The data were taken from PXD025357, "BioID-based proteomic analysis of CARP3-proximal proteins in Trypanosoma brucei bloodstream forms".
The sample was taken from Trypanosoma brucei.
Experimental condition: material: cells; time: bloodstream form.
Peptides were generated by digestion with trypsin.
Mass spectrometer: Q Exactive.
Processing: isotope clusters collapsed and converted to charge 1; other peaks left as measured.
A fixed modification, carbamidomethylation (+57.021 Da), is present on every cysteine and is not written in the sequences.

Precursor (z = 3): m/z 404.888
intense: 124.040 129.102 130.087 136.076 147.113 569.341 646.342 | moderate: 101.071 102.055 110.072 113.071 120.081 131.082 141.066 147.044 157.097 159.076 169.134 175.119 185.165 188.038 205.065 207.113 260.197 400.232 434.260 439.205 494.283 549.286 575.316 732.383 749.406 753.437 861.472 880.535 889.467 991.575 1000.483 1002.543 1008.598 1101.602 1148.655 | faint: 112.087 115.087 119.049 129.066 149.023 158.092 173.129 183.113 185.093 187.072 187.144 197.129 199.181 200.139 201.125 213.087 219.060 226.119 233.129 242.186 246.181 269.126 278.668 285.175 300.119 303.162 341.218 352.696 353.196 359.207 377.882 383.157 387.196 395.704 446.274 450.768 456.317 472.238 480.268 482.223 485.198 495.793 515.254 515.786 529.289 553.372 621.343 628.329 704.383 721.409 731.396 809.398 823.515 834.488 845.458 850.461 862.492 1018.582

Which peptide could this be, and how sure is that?
GM[Oxidation]QGNRPPVLK
Probability correct: 99%

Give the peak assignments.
{"y1 +K": 147.113, "y2 +L": 260.197, "y4 +PV": 456.317, "y5 +P": 553.372, "y7 +NR": 823.515, "y8 +G": 880.535, "y9 +Q": 1008.598, "b2 +GM[Oxidation]": 205.065, "y1-H2O": 129.102, "y1-NH3": 130.087, "y2-H2O": 242.186, "y9-NH3": 991.575, "b2-CH4SO": 141.066, "b3-CH4SO": 269.126, "b9-CH4SO": 889.467, "b10-CH4SO": 1002.543, "imm. Q": 101.071, "imm. R-NH3": 112.087}

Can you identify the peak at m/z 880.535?
The annotation at m/z 880.535 is y8, which stands for the last 8 residues (GNRPPVLK), charge 1+.

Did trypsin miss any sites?
It has none.

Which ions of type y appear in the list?
y1, y2, y4, y5, y7, y8 and y9.